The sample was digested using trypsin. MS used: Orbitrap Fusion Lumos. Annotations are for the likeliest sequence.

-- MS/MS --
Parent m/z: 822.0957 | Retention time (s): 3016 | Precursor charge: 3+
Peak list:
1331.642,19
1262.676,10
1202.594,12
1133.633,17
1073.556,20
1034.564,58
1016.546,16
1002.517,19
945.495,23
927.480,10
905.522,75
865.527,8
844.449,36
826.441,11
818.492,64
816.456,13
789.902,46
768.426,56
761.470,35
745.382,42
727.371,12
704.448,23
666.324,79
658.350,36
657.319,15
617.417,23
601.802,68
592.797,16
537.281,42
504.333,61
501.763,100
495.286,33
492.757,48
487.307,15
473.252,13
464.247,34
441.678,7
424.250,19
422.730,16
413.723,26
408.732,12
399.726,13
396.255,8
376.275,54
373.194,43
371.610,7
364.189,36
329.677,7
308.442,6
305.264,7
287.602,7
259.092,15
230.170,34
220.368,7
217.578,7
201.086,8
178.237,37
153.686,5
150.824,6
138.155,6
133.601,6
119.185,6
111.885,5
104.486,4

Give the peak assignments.
y1 (376.275), y2 (504.333), y3 (617.417), y4 (704.448), y5 (761.470), y6 (818.492), y7 (905.522), y8 (1034.564), y9 (1133.633), y10 (1262.676), b2 (424.250), b3 (495.286), b4 (658.350), b4 2+ (329.677), b5 (745.382), b5 2+ (373.194), b6 (844.449), b6 2+ (422.730), b7 (945.495), b7 2+ (473.252), b8 (1002.517), b8 2+ (501.763), b9 (1073.556), b9 2+ (537.281), b10 (1202.594), b10 2+ (601.802), b11 (1331.642), b11 2+ (666.324), y2-NH3 (487.307), y8-H2O (1016.546), b5-H2O (727.371), b5-H2O 2+ (364.189), b6-H2O (826.441), b6-H2O 2+ (413.723), b7-H2O (927.480), b7-H2O 2+ (464.247), b8-H2O 2+ (492.757), b10-H2O 2+ (592.797), b11-H2O 2+ (657.319), a2 (396.255), a6 (816.456), int AE (201.086), int EE (259.092), tag ion (230.170)

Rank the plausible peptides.
[TMT6plex]-GHAYSVTGAEEVESGGSLQK[TMT6plex] (0.99)

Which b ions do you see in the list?
b2, b3, b4, b5, b6, b7, b8, b9, b10 and b11.

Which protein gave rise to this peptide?
Calpain-2 catalytic subunit (CAPN2, A0ABI7WJN4), residues 261 to 280.

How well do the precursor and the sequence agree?
Calculated m/z: 822.0955; error: +0.2 ppm.

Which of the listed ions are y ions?
y1, y2, y3, y4, y5, y6, y7, y8, y9 and y10.